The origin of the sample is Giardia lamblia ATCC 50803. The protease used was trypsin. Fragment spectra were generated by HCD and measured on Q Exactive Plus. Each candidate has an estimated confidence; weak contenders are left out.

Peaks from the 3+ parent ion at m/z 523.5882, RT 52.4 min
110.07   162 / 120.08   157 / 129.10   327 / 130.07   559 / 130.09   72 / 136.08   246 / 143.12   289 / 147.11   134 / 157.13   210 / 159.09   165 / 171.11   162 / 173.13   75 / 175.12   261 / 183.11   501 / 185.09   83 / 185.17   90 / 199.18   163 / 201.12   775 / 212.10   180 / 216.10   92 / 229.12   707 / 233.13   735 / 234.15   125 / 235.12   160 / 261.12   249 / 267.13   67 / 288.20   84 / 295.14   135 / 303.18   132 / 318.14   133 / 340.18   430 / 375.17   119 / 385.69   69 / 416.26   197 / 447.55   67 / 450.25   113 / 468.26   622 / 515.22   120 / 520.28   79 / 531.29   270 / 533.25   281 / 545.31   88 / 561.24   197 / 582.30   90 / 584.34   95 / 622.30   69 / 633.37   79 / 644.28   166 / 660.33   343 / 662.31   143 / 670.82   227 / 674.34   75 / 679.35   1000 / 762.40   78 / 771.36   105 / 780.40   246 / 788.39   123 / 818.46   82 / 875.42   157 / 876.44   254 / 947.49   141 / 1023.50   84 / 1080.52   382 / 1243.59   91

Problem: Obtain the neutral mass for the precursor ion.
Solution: 1567.743 Da = 3 × (m/z − 1.00728).

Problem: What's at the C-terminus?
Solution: Lysine (K)

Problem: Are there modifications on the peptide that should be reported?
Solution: None to report.

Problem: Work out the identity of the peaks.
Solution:
m/z 147.11: y1
m/z 234.15: y2
m/z 468.26: y4
m/z 582.30: y5
m/z 679.35: y6
m/z 340.18: y6²⁺
m/z 780.40: y7
m/z 1023.50: y9
m/z 1080.52: y10
m/z 1243.59: y11
m/z 622.30: y11²⁺
m/z 670.82: y12²⁺
m/z 447.55: y12³⁺
m/z 229.12: b2
m/z 129.10: y1-H2O
m/z 130.09: y1-NH3
m/z 450.25: y4-H2O
m/z 762.40: y7-H2O
m/z 662.31: y12-NH3²⁺
m/z 201.12: a2
m/z 212.10: internal PN
m/z 233.13: internal PY-CO
m/z 235.12: internal PH
m/z 261.12: internal PY
m/z 318.14: internal PYG
m/z 375.17: internal PYGG
m/z 533.25: internal PNPHS
m/z 561.24: internal PYGGW
m/z 110.07: immonium H
m/z 136.08: immonium Y
m/z 159.09: immonium W

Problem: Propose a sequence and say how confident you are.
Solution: LDPYGGWTPNPHSK (0.99)